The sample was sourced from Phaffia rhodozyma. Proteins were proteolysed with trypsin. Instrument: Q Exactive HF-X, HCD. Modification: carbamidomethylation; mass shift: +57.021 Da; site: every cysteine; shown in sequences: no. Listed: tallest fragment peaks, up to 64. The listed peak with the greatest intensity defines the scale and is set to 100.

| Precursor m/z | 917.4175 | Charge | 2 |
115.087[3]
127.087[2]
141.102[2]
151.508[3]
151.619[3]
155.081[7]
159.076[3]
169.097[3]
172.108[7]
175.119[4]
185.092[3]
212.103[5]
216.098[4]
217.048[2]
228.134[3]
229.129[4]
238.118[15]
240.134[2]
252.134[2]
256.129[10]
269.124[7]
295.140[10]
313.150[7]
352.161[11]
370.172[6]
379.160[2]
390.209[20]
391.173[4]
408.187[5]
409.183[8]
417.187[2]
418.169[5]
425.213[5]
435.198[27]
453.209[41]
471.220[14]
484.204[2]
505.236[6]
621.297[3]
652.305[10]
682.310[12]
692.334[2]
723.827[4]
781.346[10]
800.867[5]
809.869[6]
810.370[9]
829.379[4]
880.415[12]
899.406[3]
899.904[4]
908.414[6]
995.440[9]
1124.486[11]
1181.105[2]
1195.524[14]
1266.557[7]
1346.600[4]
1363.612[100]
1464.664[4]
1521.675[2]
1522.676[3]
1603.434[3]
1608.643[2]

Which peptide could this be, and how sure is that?
TGGPGTPAAEDVEFDTNR (confidence 99%)

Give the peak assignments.
175.12 y1
390.21 y3
505.24 y4
652.31 y5
781.35 y6
880.42 y7
995.44 y8
1124.49 y9
1195.52 y10
1266.56 y11
1363.61 y12
682.31 y12²⁺
1464.66 y13
1521.68 y14
809.87 y15²⁺
159.08 b2
216.10 b3
313.15 b4
370.17 b5
471.22 b6
723.83 y13-H2O²⁺
800.87 y15-H2O²⁺
829.38 y16-H2O²⁺
295.14 b4-H2O
352.16 b5-H2O
453.21 b6-H2O
621.30 b8-H2O
692.33 b9-H2O
908.41 precursor-H2O²⁺
127.09 int(GP-CO)
141.10 int(PA-CO)
155.08 int(GP)
169.10 int(PA)
212.10 int(GGP)
238.12 int(PGT-H2O)
240.13 int(PAA)
256.13 int(PGT)
269.12 int(GGPG)
484.20 int(PAAED)
810.37 y15²⁺ M+1
1522.68 y14 M+1

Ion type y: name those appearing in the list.
y1, y3, y4, y5, y6, y7, y8, y9, y10, y11, y12, y13, y14 and y15.

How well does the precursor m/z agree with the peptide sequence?
Taking 917.4161 as the calculated m/z, the error equals +1.5 ppm.